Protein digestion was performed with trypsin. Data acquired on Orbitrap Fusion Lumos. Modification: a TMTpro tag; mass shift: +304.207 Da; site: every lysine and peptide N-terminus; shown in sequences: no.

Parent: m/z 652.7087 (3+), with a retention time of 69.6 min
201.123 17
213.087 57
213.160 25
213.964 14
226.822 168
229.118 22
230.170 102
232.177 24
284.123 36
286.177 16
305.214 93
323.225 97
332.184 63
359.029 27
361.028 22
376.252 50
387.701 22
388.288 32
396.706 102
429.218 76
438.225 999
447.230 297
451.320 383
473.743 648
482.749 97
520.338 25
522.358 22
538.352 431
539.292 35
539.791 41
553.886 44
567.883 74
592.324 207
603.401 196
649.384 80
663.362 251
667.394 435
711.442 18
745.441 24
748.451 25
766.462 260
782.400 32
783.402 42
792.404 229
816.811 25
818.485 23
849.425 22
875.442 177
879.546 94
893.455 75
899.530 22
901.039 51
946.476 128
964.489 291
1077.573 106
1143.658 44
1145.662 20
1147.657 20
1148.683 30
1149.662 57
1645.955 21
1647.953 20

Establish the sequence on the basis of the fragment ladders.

The precursor m/z of 652.7087 at charge 3+ translates to a neutral mass of 1955.104 Da.

Reading from the C-terminal end, the y series starts at water plus a proton (19.018):
y1 451.320: +432.302 = K(+304.21)
y2 538.352: +87.032 = S
y3 667.394: +129.042 = E
y4 766.462: +99.068 = V
y5 879.546: +113.084 = L/I
Delta (MH+ - last y): 1076.57 = unidentified residues

b series read N-terminus first; origin at a proton (1.007):
b1 376.252: +375.245 = A with the terminal +304.21
b3 592.324: +216.072 = maybe D + T, or E + S; order not shown
b4 663.362: +71.038 = A
b5 792.404: +129.042 = E
b6 893.455: +101.051 = T
b7 964.489: +71.034 = A
b8 1077.573: +113.084 = L/I

Result: A(216.072 Da)AETALLVESK, incomplete where a mass is shown. Leu and Ile weigh the same, so both are written L.

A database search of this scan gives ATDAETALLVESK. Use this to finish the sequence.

The gap of 216.072 is TD, calculated 216.075.
Peptide mass: 1955.107 Da (calculated).

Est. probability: 99%
Marked peaks:
m/z 667.394: y3
m/z 538.352: y2
m/z 451.320: y1
m/z 964.489: b7
m/z 766.462: y4
m/z 663.362: b4
m/z 792.404: b5
m/z 592.324: b3
m/z 875.442: b6-H2O
m/z 946.476: b7-H2O
m/z 1077.573: b8
m/z 879.546: y5
m/z 305.214: cleaved tag
m/z 649.384: y3-H2O
m/z 893.455: b6
m/z 376.252: b1
m/z 520.338: y2-H2O
m/z 748.451: y4-H2O
m/z 213.160: internal LV
m/z 229.118: internal VE
m/z 201.123: internal VE-CO
m/z 286.177: internal TAL